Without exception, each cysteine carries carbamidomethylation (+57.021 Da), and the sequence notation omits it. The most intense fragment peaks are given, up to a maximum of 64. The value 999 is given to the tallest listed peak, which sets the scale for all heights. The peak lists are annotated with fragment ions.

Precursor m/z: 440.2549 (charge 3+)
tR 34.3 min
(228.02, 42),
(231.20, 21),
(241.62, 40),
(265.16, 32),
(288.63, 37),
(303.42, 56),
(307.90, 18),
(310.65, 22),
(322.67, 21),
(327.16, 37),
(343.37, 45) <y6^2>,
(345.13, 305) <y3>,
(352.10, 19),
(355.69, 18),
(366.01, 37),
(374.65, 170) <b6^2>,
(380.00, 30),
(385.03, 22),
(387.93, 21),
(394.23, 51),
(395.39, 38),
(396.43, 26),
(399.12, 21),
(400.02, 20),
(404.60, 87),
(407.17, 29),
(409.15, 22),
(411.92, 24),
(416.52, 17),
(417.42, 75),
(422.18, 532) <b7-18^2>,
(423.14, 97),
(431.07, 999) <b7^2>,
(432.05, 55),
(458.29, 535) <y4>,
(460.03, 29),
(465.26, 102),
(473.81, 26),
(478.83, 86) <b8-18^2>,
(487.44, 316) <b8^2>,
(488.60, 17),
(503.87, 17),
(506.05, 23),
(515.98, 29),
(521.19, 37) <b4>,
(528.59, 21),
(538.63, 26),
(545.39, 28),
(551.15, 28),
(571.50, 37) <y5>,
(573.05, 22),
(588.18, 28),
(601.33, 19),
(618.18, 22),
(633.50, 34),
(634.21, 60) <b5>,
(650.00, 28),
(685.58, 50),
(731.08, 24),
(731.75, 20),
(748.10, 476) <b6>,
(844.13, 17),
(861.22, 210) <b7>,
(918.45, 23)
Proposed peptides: {"NKYDINIIGLR": "99%"}
Mods: none
Elemental formula: C59H99N17O17
Calculated monoisotopic mass: 1317.7405 Da
Error: +1.8 ppm
Share of listed intensity explained: 70%
Bonds covered: 5 of 10
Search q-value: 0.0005
Source protein: Trk system potassium uptake protein TrkA (C8U37_11844, A0A2T5IEH2)
Protein positions: 170-180

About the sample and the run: The sample was taken from Trichococcus patagoniensis. Sample conditions: strain: DSM 18806T; material: cells; treatment: growth at 30 °C; extract: French press lysate, in-gel tryptic digest; fraction: gel slice c. Enzyme: trypsin. The spectra come from LTQ Orbitrap, and fragmentation was by CID. Fragment tolerance: 0.5 m/z.